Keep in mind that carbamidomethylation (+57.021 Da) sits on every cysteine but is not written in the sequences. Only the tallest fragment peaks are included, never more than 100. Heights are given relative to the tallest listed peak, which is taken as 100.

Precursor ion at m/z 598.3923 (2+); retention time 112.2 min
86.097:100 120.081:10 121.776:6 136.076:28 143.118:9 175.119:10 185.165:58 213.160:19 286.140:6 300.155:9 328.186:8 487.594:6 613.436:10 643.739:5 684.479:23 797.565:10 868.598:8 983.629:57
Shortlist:
- LVDALALLLVR (prob. 0.99)
Chemical formula: C56H102N14O14
Calculated monoisotopic mass: 1194.7700 Da
Error: +0.0 ppm
Explained intensity: 83%
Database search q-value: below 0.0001
Labelled peaks: 175.119 y1+; 613.436 y5+; 684.479 y6+; 797.565 y7+; 868.598 y8+; 983.629 y9+; 213.160 b2+; 328.186 b3+; 185.165 a2+; 286.140 internal VDA; 300.155 internal DAL; 86.097 imm. L/I

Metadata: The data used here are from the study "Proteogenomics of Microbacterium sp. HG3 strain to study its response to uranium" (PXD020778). Sample from Microbacterium sp. enzyme=trypsin. Instrument | Q Exactive HF.